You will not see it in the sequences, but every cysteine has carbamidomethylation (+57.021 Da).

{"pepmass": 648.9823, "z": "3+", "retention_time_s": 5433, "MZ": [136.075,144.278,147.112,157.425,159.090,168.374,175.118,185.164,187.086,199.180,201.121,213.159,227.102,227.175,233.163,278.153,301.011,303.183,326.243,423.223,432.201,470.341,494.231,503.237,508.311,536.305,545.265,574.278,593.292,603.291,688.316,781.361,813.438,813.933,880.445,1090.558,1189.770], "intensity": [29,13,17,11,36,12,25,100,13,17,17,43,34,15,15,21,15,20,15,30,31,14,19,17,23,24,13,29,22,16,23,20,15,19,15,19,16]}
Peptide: LLDSLGCALGAWNAAPCR
Reliability: fairly high
Modifications: only the fixed ones
Chemical formula: C83H133N25O25S2
Theoretical neutral mass: 1943.9346 Da
Precursor mass error: -4.9 ppm
Intensity explained: 23%
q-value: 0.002
From protein: 2-methylcitrate dehydratase (prpD, A0A0K2G6A2)
Annotated peaks:
159.090: imm. W
175.118: y1
199.180: a2
227.175: b2
432.201: y3
503.237: y4
574.278: y5
688.316: y6

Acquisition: Source organism: Nitrospira moscoviensis. Sample conditions: run type: fraction series; strain: M-1; genome: NZ_CP011801.1; material: cells; medium: NOB mineral salts medium with nitrite; setting: membrane bioreactor, steady state; extract: soluble protein fraction, high pH reversed-phase fractionated; fraction: high pH fraction 8. The sample was digested using trypsin. The data come from Q Exactive.